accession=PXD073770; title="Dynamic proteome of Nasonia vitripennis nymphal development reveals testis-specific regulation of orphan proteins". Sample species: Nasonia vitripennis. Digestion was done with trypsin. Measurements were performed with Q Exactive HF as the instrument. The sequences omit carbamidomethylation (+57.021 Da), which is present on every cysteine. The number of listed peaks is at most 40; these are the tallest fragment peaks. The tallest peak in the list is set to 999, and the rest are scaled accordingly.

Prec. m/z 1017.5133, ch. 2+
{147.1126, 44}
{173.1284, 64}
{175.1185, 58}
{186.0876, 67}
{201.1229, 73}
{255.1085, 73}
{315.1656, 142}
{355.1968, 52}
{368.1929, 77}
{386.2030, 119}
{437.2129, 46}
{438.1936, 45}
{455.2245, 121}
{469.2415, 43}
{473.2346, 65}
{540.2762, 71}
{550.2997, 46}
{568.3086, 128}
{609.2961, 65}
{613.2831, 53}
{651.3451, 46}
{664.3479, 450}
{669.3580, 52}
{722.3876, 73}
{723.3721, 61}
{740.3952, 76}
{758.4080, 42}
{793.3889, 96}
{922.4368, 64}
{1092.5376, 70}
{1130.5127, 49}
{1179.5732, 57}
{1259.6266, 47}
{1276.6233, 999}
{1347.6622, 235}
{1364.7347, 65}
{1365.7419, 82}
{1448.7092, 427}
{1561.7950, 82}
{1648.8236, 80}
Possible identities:
- SLNASITAPSGLEEPCFLK - confident, 99%
Modifications: only the fixed ones; Theoretical neutral mass: 2033.0139 Da; Error: -0.9 ppm; Matched intensity: 81%; Bonds covered: 13 of 18; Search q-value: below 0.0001; Residues whose order the peaks leave open: S1-L2, G11-L12, P15-L18
Ions assigned: y1 = 147.1126 | a2 = 173.1284 | internal-NA = 186.0876 | b2 = 201.1229 | b3 = 315.1656 | internal-PSGL = 355.1968 | b4-H2O = 368.1929 | b4 = 386.2030 | b5-H2O = 455.2245 | b5 = 473.2346 | b6-H2O = 568.3086 | internal-PSGLEE = 613.2831 | y5 = 664.3479 | b7-H2O = 669.3580 | b8-H2O = 740.3952 | b8 = 758.4080 | y6 = 793.3889 | y7 = 922.4368 | y9 = 1092.5376 | y10 = 1179.5732 | y11 = 1276.6233 | y12 = 1347.6622 | y13 = 1448.7092 | y14 = 1561.7950 | y15 = 1648.8236